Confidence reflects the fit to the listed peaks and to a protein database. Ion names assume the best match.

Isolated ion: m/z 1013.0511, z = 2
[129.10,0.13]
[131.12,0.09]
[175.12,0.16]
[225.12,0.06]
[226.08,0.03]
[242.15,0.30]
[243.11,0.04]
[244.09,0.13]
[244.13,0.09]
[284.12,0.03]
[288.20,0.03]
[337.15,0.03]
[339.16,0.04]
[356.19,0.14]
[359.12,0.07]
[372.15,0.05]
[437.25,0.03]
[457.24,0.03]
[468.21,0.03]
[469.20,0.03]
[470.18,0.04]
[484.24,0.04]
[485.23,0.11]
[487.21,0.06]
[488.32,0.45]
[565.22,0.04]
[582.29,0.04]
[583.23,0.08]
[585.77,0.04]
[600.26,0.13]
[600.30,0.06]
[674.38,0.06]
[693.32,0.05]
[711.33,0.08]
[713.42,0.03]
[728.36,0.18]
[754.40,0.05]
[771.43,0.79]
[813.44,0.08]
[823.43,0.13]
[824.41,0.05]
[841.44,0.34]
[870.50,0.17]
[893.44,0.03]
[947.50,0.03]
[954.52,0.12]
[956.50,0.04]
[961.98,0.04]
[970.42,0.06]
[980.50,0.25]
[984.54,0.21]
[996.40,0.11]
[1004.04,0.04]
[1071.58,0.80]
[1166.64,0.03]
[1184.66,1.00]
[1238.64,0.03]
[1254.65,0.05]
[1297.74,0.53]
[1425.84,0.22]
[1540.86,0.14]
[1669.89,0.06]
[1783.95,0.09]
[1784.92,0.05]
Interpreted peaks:
- 175.12: y1
- 288.20: y2
- 488.32: y4
- 674.38: y6
- 771.43: y7
- 870.50: y8
- 984.54: y9
- 1071.58: y10
- 1184.66: y11
- 1297.74: y12
- 1425.84: y13
- 713.42: y13^2
- 1540.86: y14
- 1669.89: y15
- 1783.95: y16
- 956.50: y17^2
- 242.15: b2
- 356.19: b3
- 485.23: b4
- 600.26: b5
- 728.36: b6
- 841.44: b7
- 954.52: b8
- 1254.65: b11
- 754.40: y7-NH3
- 1166.64: y11-H2O
- 947.50: y17-H2O^2
- 225.12: b2-NH3
- 339.16: b3-NH3
- 468.21: b4-NH3
- 583.23: b5-NH3
- 711.33: b6-NH3
- 823.43: b7-H2O
- 824.41: b7-NH3
- 457.24: a4
- 813.44: a7
- 1004.04: precursor-H2O^2
- 226.08: internal NE-H2O
- 243.11: internal QN
- 244.09: internal NE
- 244.13: internal DK
- 284.12: internal PAD
- 359.12: internal NED
- 372.15: internal QNE
- 484.24: internal PADSL
- 487.21: internal NEDK
What it could be:
1) LQNEDKIISNVPADSLIR: confident, 99%
Precursor mass error: -1.3 ppm; Share of listed intensity explained: 86%; Backbone bonds with an ion: 15 of 17; From protein: Tyrosine-protein kinase BAZ1B (BAZ1B, Q9UIG0); Residues: 226-243; Taxon: Homo sapiens; Observed mass: 2024.088 Da; Order not shown by the fragments: A13-D14, S15-L16

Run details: Taxon: Homo sapiens. The proteins had been digested by trypsin. Fragmentation method: HCD.